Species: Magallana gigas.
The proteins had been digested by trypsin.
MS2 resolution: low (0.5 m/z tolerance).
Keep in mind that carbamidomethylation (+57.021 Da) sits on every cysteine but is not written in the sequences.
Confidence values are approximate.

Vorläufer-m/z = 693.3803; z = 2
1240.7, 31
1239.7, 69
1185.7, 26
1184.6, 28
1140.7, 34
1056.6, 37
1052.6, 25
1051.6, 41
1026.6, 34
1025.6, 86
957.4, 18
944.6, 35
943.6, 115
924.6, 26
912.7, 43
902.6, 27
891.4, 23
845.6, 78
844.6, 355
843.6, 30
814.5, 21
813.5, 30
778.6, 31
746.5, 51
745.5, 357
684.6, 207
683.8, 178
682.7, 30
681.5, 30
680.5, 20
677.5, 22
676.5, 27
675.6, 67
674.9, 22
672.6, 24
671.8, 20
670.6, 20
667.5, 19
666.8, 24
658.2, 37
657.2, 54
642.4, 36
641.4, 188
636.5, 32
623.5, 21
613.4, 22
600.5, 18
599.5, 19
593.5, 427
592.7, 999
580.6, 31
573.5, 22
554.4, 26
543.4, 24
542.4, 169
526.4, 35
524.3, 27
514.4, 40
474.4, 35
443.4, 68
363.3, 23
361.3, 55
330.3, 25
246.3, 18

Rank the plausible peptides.
AEELVVGDVIDVK, probability 99%

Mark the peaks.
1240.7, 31 [b12 M+1]
1239.7, 69 [b12]
1185.7, 26 [none]
1184.6, 28 [none]
1140.7, 34 [b11]
1056.6, 37 [y10]
1052.6, 25 [none]
1051.6, 41 [none]
1026.6, 34 [b10 M+1]
1025.6, 86 [b10]
957.4, 18 [none]
944.6, 35 [y9 M+1]
943.6, 115 [y9]
924.6, 26 [none]
912.7, 43 [b9]
902.6, 27 [none]
891.4, 23 [none]
845.6, 78 [y8 M+1]
844.6, 355 [y8]
843.6, 30 [none]
814.5, 21 [none]
813.5, 30 [b8]
778.6, 31 [none]
746.5, 51 [y7 M+1]
745.5, 357 [y7]
684.6, 207 [precursor-H2O^2]
683.8, 178 [none]
682.7, 30 [none]
681.5, 30 [none]
680.5, 20 [b7-H2O]
677.5, 22 [none]
676.5, 27 [none]
675.6, 67 [none]
674.9, 22 [none]
672.6, 24 [none]
671.8, 20 [none]
670.6, 20 [none]
667.5, 19 [none]
666.8, 24 [none]
658.2, 37 [none]
657.2, 54 [none]
642.4, 36 [b6 M+1]
641.4, 188 [b6]
636.5, 32 [none]
623.5, 21 [none]
613.4, 22 [a6]
600.5, 18 [none]
599.5, 19 [none]
593.5, 427 [none]
592.7, 999 [none]
580.6, 31 [none]
573.5, 22 [y5]
554.4, 26 [none]
543.4, 24 [b5 M+1]
542.4, 169 [b5]
526.4, 35 [none]
524.3, 27 [b5-H2O]
514.4, 40 [a5]
474.4, 35 [y4]
443.4, 68 [b4]
363.3, 23 [none]
361.3, 55 [y3]
330.3, 25 [b3]
246.3, 18 [y2]

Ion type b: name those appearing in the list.
b3, b4, b5, b6, b8, b9, b10, b11 and b12.